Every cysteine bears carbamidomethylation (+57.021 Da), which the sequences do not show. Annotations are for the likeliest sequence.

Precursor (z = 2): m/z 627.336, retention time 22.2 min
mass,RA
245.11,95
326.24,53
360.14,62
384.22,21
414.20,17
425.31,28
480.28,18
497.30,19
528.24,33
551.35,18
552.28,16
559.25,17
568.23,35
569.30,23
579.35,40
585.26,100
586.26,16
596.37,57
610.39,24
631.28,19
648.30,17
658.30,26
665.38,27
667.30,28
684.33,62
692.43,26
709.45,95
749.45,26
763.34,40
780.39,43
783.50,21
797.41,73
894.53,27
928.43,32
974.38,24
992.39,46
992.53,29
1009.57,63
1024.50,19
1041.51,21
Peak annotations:
  245.11 y2
  326.24 b3
  360.14 y3
  384.22 int(LVGN)
  425.31 b4
  579.35 b6-NH3
  596.37 b6
  658.30 y6
  692.43 b7-NH3
  709.45 b7
  749.45 b8-NH3
  894.53 b9
  928.43 y9
  992.53 b10-NH3
  1009.57 b10
  1024.50 y10-NH3
  1041.51 y10
Plausible peptides: {"VILVGNLGQDPE": "99%"}
Formula: C55H92N14O19
Theoretical neutral mass: 1252.6663 Da
Bond coverage: 7 of 11
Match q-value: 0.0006

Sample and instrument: Cleaved with trypsin. The measurements were made on timsTOF Pro.